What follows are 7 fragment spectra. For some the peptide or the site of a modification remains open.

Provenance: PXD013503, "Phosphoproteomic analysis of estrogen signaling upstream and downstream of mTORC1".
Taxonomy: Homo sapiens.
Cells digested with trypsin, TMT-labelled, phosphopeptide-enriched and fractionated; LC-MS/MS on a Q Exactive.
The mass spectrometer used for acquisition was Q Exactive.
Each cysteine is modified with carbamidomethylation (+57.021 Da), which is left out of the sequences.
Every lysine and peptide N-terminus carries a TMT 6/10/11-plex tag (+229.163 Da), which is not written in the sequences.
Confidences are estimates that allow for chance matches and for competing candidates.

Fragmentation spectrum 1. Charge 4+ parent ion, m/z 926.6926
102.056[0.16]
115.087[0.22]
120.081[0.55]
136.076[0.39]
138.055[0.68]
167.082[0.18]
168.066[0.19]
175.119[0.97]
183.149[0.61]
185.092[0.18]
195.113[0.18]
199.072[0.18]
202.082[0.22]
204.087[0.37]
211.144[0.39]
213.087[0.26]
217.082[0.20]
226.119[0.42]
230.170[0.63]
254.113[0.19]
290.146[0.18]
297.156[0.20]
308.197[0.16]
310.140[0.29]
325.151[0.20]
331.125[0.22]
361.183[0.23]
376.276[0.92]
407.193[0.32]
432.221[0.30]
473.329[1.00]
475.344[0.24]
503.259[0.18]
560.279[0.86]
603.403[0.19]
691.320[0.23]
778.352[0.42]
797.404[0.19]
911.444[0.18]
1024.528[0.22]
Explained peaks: -
Sequence: unassigned
Measured neutral mass: 3702.741 Da

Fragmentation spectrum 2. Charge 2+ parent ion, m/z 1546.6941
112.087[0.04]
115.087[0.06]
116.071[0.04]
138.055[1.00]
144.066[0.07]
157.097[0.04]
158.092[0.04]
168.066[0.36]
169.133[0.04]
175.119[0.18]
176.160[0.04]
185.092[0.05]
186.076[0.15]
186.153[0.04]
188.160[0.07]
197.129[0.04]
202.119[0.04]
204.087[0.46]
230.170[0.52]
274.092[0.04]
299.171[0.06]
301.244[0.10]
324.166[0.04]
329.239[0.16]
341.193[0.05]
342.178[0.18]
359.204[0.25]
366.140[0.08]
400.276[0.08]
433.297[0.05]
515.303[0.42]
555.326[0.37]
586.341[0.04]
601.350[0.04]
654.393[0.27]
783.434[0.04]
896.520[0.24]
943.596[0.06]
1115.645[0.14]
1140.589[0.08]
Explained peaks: 175.119 y1, 359.204 y3, 555.326 y5, 654.393 y6, 783.434 y7, 896.520 y8, 1140.589 y10, 329.239 b1, 400.276 b2, 515.303 b3, 586.341 b4, 943.596 b5, 1115.645 b7, 158.092 y1-17, 341.193 y3-18, 342.178 y3-17, 301.244 a1, 157.097 internal PS-28, 169.133 internal VP-28, 185.092 internal PS, 197.129 internal VP, 601.350 internal DAKG, 112.087 imm(R-17), 230.170 whole tag
Sequence: VADAKGDS[+79.9663]ES[+79.9663]EEDEDLEVPVPSR with an M+1 precursor (99%)
Modifications: phosphorylation on S8 and phosphorylation on S10 | Chemical formula: C117[13C]8H203N29[15N]2O55P2 | Measured neutral mass: 3091.374 Da (M+1 peak)

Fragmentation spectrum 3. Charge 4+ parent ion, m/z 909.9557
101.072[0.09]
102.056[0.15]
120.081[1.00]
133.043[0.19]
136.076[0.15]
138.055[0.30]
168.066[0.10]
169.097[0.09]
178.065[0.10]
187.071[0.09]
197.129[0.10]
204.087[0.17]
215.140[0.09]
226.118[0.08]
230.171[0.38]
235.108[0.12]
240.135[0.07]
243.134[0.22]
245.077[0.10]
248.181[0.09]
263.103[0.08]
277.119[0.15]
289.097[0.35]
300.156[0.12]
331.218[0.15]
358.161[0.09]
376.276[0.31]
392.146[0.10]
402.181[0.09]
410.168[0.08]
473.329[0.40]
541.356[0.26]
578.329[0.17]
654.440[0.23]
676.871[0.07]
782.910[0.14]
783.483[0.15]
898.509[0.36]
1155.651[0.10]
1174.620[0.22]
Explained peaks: -
Sequence: unidentified
Measured neutral mass: 3635.794 Da

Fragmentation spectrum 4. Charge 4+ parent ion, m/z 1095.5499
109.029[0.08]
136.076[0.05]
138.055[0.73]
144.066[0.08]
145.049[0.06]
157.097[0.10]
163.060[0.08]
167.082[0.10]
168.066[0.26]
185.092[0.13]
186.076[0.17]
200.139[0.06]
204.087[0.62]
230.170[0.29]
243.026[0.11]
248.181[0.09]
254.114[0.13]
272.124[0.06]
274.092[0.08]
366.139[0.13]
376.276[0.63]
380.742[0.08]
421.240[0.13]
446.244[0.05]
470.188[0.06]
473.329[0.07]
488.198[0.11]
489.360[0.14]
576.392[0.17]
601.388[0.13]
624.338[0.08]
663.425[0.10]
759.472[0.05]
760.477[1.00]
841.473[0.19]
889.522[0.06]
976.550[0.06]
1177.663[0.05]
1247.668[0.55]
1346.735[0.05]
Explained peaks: -
Sequence: unknown
Measured neutral mass: 4378.170 Da

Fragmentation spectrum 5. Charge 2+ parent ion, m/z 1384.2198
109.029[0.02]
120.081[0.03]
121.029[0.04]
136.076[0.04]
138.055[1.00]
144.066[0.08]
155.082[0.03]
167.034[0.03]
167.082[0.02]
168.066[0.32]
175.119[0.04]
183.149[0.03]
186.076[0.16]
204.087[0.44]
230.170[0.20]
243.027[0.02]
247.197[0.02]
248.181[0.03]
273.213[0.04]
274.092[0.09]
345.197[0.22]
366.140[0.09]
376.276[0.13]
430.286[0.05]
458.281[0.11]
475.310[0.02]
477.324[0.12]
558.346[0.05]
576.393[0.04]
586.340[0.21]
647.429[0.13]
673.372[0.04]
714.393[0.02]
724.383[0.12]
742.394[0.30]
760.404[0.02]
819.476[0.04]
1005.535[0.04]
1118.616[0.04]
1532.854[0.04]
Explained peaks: -
Sequence: unassigned
Measured neutral mass: 2766.425 Da

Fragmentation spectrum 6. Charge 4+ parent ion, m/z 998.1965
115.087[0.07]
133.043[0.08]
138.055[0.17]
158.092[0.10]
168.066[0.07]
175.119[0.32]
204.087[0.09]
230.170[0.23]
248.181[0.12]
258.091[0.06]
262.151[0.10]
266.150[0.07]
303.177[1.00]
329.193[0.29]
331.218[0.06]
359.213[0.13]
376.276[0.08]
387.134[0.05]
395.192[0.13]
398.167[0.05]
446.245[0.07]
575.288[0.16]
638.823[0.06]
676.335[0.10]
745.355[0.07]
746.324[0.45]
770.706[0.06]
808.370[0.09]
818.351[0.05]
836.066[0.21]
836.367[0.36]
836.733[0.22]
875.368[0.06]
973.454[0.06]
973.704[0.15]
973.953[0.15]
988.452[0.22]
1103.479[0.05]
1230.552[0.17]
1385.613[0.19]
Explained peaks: -
Sequence: not identified
Measured neutral mass: 3988.757 Da

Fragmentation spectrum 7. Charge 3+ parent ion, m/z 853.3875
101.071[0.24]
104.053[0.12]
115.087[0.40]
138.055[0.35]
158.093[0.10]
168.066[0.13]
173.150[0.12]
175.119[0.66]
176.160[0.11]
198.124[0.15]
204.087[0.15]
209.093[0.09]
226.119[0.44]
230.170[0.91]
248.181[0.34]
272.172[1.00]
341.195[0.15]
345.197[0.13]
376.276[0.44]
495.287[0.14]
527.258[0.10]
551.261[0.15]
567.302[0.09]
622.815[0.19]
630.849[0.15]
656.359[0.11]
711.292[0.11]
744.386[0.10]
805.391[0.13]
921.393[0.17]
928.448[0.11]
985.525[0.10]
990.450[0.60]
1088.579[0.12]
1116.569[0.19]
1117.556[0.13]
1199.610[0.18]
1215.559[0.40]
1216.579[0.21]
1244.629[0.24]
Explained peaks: -
Sequence: unknown
Measured neutral mass: 2557.141 Da